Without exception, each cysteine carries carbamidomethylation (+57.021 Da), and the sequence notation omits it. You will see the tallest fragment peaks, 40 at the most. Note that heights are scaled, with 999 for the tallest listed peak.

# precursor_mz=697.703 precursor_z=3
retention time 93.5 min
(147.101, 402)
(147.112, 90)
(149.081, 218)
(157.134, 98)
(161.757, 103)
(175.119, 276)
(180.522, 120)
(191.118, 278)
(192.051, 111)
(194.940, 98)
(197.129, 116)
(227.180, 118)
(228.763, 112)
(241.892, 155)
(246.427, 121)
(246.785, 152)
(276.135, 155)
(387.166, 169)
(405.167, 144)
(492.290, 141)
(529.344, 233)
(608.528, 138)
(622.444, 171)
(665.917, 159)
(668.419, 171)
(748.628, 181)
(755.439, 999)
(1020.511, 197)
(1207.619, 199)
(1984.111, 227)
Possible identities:
* AFILEGFAIMNEPELQIR, about even, 60%
Measured neutral mass: 2090.087 Da
Fragment annotation:
y1: 175.119
a2: 191.118
internal GFA: 276.135
y4: 529.344
y6: 755.439
b11: 1207.619

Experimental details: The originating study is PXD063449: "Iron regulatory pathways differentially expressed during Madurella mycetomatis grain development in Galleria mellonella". Organism: Madurella mycetomatis. Experimental condition: strain: MM55; material: mycelia; treatment: iron limitation; time: 7 days; medium: iron-deplete yeast nitrogen base with glucose and glutamine, pH 6.5; extract: SDS lysate, FASP tryptic digest. Protease used: trypsin. Precursors were fragmented using HCD; instrument: Q Exactive.